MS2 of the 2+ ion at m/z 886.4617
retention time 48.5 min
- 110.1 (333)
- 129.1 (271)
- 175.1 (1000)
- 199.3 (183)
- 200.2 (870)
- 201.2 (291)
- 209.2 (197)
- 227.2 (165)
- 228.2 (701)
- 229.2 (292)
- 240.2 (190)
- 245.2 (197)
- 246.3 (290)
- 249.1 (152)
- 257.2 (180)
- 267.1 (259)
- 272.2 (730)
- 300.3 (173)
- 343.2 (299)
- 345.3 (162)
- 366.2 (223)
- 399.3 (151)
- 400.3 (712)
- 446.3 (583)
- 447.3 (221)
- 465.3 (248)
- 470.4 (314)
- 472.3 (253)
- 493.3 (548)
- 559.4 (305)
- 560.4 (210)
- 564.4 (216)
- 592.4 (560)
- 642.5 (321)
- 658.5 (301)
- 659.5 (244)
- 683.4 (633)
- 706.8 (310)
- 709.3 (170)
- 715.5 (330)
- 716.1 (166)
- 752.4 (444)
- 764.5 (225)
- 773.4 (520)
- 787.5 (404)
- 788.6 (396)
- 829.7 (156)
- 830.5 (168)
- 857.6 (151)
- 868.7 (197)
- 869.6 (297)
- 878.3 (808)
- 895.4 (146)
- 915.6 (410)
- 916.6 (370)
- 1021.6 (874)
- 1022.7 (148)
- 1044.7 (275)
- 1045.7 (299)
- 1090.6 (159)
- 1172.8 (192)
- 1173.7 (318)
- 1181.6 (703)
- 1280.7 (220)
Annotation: 175.1 y1, 246.3 y2, 345.3 y3, 446.3 y4, 559.4 y5, 658.5 y6, 787.5 y7, 915.6 y8, 1044.7 y9, 1172.8 y10, 715.5 y12²⁺, 829.7 y14²⁺, 228.2 b2, 343.2 b3, 472.3 b4, 493.3 b8²⁺, 200.2 a2, 447.3 y4 M+1
Call: NLDEQQEKEVITVAR 99%
Modifications: none
Molecular formula: C74H126N22O28
Monoisotopic mass: 1770.9112 Da
Matched intensity: 33%
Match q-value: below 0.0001
Organism: Salmonella phage
Precursor neutral mass: 1770.909 Da
Order not fixed by the main ion series: none

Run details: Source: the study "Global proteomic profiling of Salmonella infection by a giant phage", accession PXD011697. Species sampled: Salmonella phage SPN3US. The sample: material: cells; medium: M9CA medium with glucose. The proteins were cleaved with trypsin. Note that the instrument was Orbitrap Fusion Lumos. Fragment tolerance: 0.5 m/z.